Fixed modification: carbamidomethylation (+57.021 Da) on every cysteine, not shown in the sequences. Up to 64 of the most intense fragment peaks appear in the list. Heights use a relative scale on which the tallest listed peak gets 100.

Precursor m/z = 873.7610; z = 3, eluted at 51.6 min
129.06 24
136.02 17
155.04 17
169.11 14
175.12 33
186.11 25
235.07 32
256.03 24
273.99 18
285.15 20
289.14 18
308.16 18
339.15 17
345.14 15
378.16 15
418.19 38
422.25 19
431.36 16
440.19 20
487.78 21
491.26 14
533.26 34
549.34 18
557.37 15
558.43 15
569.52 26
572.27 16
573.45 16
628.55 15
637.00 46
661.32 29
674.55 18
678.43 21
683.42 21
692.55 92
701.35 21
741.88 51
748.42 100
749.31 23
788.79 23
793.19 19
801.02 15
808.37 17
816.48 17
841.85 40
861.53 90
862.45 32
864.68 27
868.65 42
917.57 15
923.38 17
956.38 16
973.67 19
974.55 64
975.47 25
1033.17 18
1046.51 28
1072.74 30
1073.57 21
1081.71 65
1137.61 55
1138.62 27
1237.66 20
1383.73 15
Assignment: PGTTTPHTEFEGQVYILSKDEGGR, probability 99%
Formula: C114H175N31O40
Explained intensity: 61%
Backbone bonds with an ion: 16 of 23
Taxon: Mycolicibacterium smegmatis
Identified fragments: y7 (748.42), b13++ (692.55), y8 (861.53), y19++ (1081.71), y9 (974.55), y10 (1137.61), b14++ (741.88), y23+++ (841.85), y4 (418.19), y5 (533.26), y1 (175.12), y8 isotope (862.45), y19-H2O++ (1072.74), y6 (661.32), y10 isotope (1138.62), y10++ (569.52), y9 isotope (975.47), b3 (256.03), y7 isotope (749.31), y21+++ (788.79), y9++ (487.78), b5-H2O (440.19), y18++ (1033.17), y3 (289.14), imm Y (136.02), b2 (155.04), b4-H2O (339.15), y8++ (431.36), b12++ (628.55), b13 (1383.73)

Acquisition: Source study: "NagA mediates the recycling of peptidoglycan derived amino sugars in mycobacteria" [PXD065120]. The biological source of the sample is Mycolicibacterium smegmatis. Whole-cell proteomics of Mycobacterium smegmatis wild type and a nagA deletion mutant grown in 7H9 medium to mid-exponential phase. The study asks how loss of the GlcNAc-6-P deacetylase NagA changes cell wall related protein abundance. Recorded for this sample: material: whole cells; medium: Middlebrook 7H9; time: mid-exponential phase (OD600 0.8); genotype: nagA deletion mutant. Protease used: trypsin. Analysis was carried out on Orbitrap Fusion. The fragment scans are low resolution (about ±0.5 m/z).